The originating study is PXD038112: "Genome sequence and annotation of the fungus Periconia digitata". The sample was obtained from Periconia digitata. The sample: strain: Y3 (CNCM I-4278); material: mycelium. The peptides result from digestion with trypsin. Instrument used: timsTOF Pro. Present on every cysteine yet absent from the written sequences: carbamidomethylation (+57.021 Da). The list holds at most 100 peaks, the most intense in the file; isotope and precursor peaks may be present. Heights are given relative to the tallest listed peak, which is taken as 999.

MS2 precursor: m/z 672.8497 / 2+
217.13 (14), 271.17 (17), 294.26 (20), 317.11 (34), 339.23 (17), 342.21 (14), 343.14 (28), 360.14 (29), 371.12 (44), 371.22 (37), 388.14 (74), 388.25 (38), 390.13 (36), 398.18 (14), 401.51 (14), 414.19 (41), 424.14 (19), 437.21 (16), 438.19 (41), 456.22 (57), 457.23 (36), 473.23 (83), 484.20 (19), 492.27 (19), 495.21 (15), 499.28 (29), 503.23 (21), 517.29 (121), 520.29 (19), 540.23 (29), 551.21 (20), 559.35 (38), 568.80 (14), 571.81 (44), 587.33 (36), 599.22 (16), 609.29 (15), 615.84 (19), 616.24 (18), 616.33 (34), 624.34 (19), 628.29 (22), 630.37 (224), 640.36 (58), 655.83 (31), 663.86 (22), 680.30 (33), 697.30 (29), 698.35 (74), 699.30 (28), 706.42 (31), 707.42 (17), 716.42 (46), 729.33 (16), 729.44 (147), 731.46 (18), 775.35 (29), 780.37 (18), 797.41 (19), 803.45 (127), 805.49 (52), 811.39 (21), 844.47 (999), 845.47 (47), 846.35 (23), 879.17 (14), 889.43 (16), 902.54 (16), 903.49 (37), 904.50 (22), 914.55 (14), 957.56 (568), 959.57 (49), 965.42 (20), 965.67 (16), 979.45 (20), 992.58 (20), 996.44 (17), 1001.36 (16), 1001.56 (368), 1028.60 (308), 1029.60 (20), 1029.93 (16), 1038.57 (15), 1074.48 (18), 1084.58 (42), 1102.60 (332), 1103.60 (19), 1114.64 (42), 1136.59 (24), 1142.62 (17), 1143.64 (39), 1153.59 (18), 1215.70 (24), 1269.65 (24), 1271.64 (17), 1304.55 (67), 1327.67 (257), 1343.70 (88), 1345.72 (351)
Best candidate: SDNAIDVLEQLK
Estimated probability: 0.99
Modified residues: none
Chemical formula: C57H97N15O22
Calculated mass: 1343.6933 Da
Error: -6.3 ppm
Share of listed intensity explained: 47%
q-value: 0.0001
Fragment matches: 844.47 (y7), 957.56 (y8), 1028.60 (y9), 630.37 (y5), 729.44 (y6), 517.29 (y4), 388.14 (b4), 845.47 (y7 isotope), 571.81 (y10 2+), 371.12 (b4-NH3), 414.19 (int(DNAI)), 388.25 (y3), 371.22 (y3-NH3), 457.23 (int(DVLE)), 317.11 (b3), 499.28 (y4-H2O), 697.30 (b7-H2O), 360.14 (a4), 811.39 (b8-NH3), 1029.60 (y9 isotope), 484.20 (b5-NH3), 616.24 (b6), 1142.62 (y10), 599.22 (b6-NH3)